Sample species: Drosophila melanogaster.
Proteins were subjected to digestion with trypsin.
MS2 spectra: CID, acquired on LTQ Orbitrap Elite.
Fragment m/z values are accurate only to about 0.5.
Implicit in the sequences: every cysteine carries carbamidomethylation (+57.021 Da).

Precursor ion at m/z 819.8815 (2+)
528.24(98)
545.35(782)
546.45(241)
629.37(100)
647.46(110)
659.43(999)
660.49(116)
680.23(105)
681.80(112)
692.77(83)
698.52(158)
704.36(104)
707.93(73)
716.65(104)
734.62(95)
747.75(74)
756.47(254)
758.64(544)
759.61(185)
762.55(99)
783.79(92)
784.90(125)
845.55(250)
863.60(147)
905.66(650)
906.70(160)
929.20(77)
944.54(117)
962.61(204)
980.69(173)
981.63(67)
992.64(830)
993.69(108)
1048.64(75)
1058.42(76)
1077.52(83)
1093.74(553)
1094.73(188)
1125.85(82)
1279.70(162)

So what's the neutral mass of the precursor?
It is 1637.748 Da, since (m/z − 1.00728) × 2 gives that value.

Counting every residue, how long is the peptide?
13 residues long.

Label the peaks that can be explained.
y4 at 545.35, b5-H2O at 629.37, b5 at 647.46, y5 at 659.43, y5 isotope at 660.49, b6 at 734.62, y6 at 758.64, y6 isotope at 759.61, b7-H2O at 863.60, y7 at 905.66, y7 isotope at 906.70, b8-H2O at 962.61, b8 at 980.69, b8 isotope at 981.63, y8 at 992.64, y8 isotope at 993.69, b9-NH3 at 1077.52, y9 at 1093.74, y10 at 1279.70

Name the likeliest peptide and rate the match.
ETEWTSFVNPWSR
Reliability: confident, 99%

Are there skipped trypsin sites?
There are none.